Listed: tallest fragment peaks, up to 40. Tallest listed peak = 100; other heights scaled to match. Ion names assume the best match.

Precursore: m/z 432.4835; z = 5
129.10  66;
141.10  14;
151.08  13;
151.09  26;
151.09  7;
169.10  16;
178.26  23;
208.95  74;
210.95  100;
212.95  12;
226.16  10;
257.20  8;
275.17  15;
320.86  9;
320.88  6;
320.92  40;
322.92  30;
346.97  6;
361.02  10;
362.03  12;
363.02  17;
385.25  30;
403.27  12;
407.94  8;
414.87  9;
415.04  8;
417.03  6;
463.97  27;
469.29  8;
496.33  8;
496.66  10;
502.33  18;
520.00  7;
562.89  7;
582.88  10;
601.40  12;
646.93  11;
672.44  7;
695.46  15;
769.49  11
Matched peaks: b2 (226.16), y2 (275.17), y7++ (385.25), y3 (403.27), b12+++ (407.94), b14+++ (463.97), y9++ (469.29), b15+++ (496.33), b15+++ 13C (496.66), y4 (502.33), b16+++ (520.00), y5 (601.40), y6 (672.44), b14++ (695.46), y7 (769.49)
First choice: PKGKKAKGKKVAPAPAVVKKQ (90%)
Error: -1.2 ppm | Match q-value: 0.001 | Protein: Large ribosomal subunit protein eL8 (RPL7A, P62424) | Position in protein: 2-22 | Organism: Homo sapiens | Measured neutral mass: 2157.381 Da | Order not fixed by the main ion series: P1-K2, G3-A12, P13-A14, K20-Q21

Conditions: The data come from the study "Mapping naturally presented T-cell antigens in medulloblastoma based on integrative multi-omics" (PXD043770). Source organism: Homo sapiens. Conditions of this sample: material: brain tumor tissue; clinical group: medulloblastoma; extract: HLA class II immunoprecipitation (Tü39 and L243). Protease: none. Measured on Orbitrap Fusion Lumos (HCD).